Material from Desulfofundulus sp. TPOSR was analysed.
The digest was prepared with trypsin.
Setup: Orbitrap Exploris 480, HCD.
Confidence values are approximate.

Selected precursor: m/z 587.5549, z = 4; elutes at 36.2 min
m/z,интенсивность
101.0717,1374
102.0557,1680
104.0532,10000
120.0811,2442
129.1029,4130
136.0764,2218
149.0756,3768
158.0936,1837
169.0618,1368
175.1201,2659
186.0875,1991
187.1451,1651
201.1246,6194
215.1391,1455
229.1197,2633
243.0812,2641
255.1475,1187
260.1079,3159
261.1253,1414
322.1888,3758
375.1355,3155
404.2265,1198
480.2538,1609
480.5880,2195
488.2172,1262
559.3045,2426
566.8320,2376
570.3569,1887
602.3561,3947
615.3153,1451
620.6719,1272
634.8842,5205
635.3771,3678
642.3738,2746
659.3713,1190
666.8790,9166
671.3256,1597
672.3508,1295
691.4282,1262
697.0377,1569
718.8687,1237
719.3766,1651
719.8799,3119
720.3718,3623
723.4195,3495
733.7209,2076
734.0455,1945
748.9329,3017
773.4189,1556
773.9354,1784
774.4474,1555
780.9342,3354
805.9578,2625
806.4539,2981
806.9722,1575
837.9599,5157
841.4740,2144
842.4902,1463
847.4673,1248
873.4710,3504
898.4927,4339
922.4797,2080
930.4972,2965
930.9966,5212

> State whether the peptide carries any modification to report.
Yes. To be listed: oxidation on M15.

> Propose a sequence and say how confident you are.
  MQDLNANDIEAAIRM[Oxidation]IKGTAR, 0.99

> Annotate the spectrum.
M immonium at 104.0532 | y12^2 at 666.8790 | y17^2+i at 930.9966 | y15^2 at 837.9599 | y17-CH4SO^2 at 898.4927 | y11^2 at 602.3561 | y16^2 at 873.4710 | y13^2 at 723.4195 | y14^2 at 780.9342 | b2 at 260.1079 | b3 at 375.1355 | y14-CH4SO^2 at 748.9329 | y15-CH4SO^2+i at 806.4539 | y17^2 at 930.4972 | y1 at 175.1201 | b2-NH3 at 243.0812 | y15-CH4SO^2 at 805.9578 | y10^2 at 566.8320 | y16-CH4SO^2 at 841.4740 | y11-CH4SO^2 at 570.3569 | y1-NH3 at 158.0936 | E immonium at 102.0557 | Q immonium at 101.0717 | y17^3 at 620.6719 | b4 at 488.2172 | y4 at 404.2265

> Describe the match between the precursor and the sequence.
Error +5.1 ppm vs. calculated m/z 587.5519.

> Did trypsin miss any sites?
2: after R14 and K17.

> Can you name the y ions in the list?
y1, y4, y10, y11, y12, y13, y14, y15, y16 and y17.

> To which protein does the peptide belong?
Large ribosomal subunit protein uL11 (rplK, A0A1M6LZB5, Desulfofundulus thermosubterraneus), residues 113 to 133.